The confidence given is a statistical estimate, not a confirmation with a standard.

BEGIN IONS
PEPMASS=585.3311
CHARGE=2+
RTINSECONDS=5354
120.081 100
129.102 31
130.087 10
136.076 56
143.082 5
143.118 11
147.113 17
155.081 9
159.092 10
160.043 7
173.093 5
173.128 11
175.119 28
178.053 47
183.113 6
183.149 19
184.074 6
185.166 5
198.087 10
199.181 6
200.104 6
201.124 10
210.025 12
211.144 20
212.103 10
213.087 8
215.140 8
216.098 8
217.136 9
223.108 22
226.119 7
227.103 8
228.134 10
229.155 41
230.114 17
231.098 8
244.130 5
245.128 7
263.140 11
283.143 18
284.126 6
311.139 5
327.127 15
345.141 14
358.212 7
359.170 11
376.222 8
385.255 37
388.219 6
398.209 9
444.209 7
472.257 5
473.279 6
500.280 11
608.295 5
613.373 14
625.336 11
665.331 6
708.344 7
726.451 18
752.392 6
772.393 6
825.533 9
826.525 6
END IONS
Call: (carb)-ATEVLLDPIR (fairly high)
Molecular formula: C51H88N14O17; Theoretical neutral mass: 1168.6452 Da; Precursor mass error: +2.1 ppm; Bond coverage: 7 of 9; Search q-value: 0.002; Measured neutral mass: 1168.648 Da; Order not fixed by the main ion series: A1-T2, P8-I9
Fragment assignments: 175.119 is y1+ | 198.087 is b2-H2O+ | 216.098 is b2+ | 327.127 is b3-H2O+ | 345.141 is b3+ | 385.255 is y3+ | 444.209 is b4+ | 500.280 is y4+ | 613.373 is y5+ | 726.451 is y6+

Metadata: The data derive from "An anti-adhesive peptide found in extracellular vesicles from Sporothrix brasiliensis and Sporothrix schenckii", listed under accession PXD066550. The material is from Sporothrix sp. The digest was prepared with trypsin. Note that the data were acquired on Orbitrap Exploris 480 with HCD fragmentation.